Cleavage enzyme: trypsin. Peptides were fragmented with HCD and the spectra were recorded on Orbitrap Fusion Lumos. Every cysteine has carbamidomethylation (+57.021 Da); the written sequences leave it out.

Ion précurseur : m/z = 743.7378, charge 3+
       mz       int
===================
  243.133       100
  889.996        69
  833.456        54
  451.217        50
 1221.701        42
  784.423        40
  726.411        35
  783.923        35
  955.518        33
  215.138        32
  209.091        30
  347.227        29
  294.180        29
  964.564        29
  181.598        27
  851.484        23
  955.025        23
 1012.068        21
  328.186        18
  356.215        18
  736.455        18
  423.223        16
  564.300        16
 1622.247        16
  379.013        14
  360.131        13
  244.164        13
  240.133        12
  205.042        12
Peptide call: (-17.03)-QPLELVDMVEKLDLYITVK - 99%
Monoisotopic mass: 2228.2014 Da
Mass error: -4.4 ppm
Explained intensity: 79%
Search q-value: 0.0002
Order taken from the database: Q1-P2, L3-E4, M8-V9, E10-K11, L14-I16, T17-K19
Peaks accounted for: y(3)+ (347.227); y(6)+ (736.455); y(7)+ (851.484); y(8)+ (964.564); y(10)+ (1221.701); y(12)++ (726.411); y(13)++ (783.923); y(14)++ (833.456); y(15)++ (889.996); b(2)+ (209.091); b(4)+ (451.217); b(5)+ (564.300); a(3)+ (294.180); a(4)+ (423.223); int IT (215.138); int LE (243.133); int LVD (328.186); int LEL (356.215); y(13)++ M+1 (784.423)